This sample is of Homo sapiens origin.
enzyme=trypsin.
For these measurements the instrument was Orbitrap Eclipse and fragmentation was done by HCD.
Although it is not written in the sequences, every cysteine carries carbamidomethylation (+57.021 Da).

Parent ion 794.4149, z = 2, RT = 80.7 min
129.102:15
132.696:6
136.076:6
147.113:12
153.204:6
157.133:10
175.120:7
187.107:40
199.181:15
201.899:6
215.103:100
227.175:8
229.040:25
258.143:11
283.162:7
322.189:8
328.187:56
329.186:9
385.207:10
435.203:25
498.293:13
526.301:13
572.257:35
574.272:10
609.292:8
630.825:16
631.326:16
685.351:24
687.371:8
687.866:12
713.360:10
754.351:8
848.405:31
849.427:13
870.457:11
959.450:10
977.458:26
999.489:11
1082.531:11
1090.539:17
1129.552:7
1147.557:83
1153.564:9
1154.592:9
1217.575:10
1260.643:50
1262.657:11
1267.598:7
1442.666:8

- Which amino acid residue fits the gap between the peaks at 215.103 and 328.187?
  The residue matching the gap of 113.084 is leucine or isoleucine (L/I), residue mass 113.084.

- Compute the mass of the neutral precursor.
  Evaluating 2 × (m/z − 1.00728) gives 1586.815 Da.

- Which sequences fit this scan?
  DVILGLEYLHCQK (confidence 0.99)

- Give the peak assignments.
  y1-H2O 129.102, Imm-Y 136.076, y1 147.113, a2 187.107, int. IL-CO 199.181, b2 215.103, int. IL 227.175, y2-NH3 258.143, b3 328.187, y3 435.203, b5 498.293, y4 572.257, y10²⁺ 630.825, y10²⁺+i 631.326, y5 685.351, y11²⁺ 687.371, y6 848.405, y7-H2O 959.450, y7 977.458, y8 1090.539, y9-H2O 1129.552, y9 1147.557, y10 1260.643

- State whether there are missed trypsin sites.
  Zero.